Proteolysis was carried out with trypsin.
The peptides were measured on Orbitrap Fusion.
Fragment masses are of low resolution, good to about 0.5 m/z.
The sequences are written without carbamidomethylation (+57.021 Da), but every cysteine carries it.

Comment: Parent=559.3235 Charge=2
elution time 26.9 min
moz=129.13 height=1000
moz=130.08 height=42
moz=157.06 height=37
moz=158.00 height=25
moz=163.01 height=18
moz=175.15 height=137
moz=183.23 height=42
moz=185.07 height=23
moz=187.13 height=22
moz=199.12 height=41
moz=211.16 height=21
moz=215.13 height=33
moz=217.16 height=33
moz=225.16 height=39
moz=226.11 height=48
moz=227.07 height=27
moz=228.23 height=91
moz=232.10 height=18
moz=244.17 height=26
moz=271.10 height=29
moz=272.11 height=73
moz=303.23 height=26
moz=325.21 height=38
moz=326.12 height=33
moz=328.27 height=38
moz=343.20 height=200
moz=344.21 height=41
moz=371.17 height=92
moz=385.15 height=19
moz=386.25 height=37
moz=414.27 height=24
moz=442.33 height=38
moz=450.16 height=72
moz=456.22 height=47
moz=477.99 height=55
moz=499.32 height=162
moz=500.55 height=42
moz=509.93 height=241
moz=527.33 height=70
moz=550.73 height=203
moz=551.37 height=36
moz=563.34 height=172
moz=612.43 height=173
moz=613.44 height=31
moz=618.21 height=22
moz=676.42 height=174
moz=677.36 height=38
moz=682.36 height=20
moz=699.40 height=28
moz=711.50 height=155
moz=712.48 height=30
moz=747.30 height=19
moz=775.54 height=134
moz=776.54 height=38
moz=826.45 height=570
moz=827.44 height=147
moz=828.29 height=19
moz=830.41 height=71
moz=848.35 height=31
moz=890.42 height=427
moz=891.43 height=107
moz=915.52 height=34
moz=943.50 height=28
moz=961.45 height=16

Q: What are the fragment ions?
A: 175.15: y1, 232.10: y2, 303.23: y3, 450.16: y4, 563.34: y5, 676.42: y6, 775.54: y7, 890.42: y8, 509.93: y9^2, 228.23: b2, 343.20: b3, 442.33: b4, 943.50: b9, 157.06: y1-H2O, 215.13: y2-NH3, 211.16: b2-NH3, 325.21: b3-H2O, 414.27: a4, 915.52: a9, 677.36: y6 M+1, 776.54: y7 M+1, 891.43: y8 M+1

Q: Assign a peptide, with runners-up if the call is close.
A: VKDVIIM(+15.99)AGR [near certain]

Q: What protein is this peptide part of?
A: Putative ligase MSMEG_5435/MSMEI_5285 (MSMEG_5435, A0R3D6), residues 436 to 445.

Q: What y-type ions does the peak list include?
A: y1, y2, y3, y4, y5, y6, y7, y8 and y9.

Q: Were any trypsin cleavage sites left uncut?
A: Uncut after K2; total 1.